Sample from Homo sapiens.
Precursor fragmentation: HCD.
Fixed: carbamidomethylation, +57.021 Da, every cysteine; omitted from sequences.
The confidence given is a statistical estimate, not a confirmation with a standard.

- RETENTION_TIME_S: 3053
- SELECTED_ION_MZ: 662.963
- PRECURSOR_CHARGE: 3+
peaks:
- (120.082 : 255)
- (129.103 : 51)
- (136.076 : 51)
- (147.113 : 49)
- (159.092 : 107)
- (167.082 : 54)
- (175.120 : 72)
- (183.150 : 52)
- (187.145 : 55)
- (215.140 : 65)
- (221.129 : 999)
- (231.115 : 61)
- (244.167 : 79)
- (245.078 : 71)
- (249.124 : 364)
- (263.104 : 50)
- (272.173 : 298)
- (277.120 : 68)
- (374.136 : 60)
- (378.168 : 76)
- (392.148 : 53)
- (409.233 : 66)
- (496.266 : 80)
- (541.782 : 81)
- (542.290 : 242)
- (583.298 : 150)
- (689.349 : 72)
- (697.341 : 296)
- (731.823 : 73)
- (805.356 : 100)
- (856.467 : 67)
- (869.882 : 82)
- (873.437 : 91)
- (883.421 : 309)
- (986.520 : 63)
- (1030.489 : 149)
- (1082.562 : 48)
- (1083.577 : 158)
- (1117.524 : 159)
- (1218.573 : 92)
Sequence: TFEFDETSFWNSSHPR, 99%
Mods: none
Explained intensity: 76%
Bonds covered: 13 of 15
Protein: Kelch domain-containing protein 2 (KLHDC2, Q9Y2U9)
Measured neutral mass: 1985.867 Da
Fragment ions: a2 = 221.13; b2 = 249.12; y7 = 883.42; y2 = 272.17; y6 = 697.34; imm(F) = 120.08; y9 = 1117.52; y5 = 583.30; y8 = 1030.49; imm(W) = 159.09; y13++ = 805.36; y10 = 1218.57; y14++ = 869.88; y4 = 496.27; b3 = 378.17; y12++ = 731.82; y1 = 175.12; internal DE = 245.08; internal FE = 277.12; y3 = 409.23; b2-H2O = 231.12; internal EFD-H2O = 374.14; internal EFD = 392.15; internal FD = 263.10